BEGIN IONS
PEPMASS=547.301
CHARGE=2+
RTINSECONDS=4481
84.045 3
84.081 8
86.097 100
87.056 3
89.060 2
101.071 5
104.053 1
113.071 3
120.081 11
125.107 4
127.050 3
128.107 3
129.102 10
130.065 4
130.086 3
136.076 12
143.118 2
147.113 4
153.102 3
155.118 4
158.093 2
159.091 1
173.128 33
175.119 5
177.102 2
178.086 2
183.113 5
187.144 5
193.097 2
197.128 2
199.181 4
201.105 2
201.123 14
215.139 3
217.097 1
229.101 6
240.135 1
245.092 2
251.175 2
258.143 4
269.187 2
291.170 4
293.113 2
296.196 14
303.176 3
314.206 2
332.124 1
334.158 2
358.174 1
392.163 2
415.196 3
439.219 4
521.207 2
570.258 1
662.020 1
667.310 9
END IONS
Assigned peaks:
y1 147.113
y3 439.219
y4 570.258
y5 667.310
y5^2 334.158
b2 201.123
b3 314.206
y1-H2O 129.102
y1-NH3 130.086
y2-H2O 258.143
b2-H2O 183.113
b3-H2O 296.196
a2 173.128
PM-CO internal 201.105
PM internal 229.101
YE internal 293.113
PMY internal 392.163
PMYE internal 521.207
Imm-E-H2O 84.045
Imm-K-NH3 84.081
Imm-L/I 86.097
Imm-M 104.053
Imm-Y 136.076
Best match: LSLLPMYEK (99%)
Modifications: none
Formula: C51H84N10O14S
Calculated monoisotopic mass: 1092.5889 Da
Share of listed intensity explained: 71%
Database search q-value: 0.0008
Precursor neutral mass: 1092.587 Da

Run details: Species: Priestia megaterium NBRC 15308 = ATCC 14581. Proteomic analysis of Priestia megaterium cells on a Q Exactive mass spectrometer. Sample details: strain: NBRC 15308 (ATCC 14581). Proteins were subjected to digestion with trypsin. Instrument for these spectra: Q Exactive.